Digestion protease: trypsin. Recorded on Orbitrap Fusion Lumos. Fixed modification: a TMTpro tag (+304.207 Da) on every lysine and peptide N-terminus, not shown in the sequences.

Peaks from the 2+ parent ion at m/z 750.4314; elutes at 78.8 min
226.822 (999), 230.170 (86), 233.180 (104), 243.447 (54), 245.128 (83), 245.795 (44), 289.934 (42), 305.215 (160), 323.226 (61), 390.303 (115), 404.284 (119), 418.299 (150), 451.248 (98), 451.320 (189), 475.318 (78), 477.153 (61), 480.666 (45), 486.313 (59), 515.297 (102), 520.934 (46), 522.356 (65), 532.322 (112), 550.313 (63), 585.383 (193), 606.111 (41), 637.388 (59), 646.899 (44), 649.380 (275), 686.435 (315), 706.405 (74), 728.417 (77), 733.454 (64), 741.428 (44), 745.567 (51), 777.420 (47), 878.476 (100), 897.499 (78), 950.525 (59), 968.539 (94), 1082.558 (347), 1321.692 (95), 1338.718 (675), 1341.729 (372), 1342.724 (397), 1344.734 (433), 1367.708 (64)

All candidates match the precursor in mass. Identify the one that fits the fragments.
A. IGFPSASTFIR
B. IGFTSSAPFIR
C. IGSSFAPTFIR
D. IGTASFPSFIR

B = IGFTSSAPFIR. The matched b and y ions number 4 for A, 8 for B, 4 for C and 3 for D.

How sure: very strong, 99%
Assignments: y10 = 1082.558; cleaved tag = 305.215; b1 = 418.299; a1 = 390.303; y4 = 532.322; y4-NH3 = 515.297; y8 = 878.476; b7 = 968.539; b6 = 897.499; b2 = 475.318; b7-H2O = 950.525; y7 = 777.420; precursor-H2O^2 = 741.428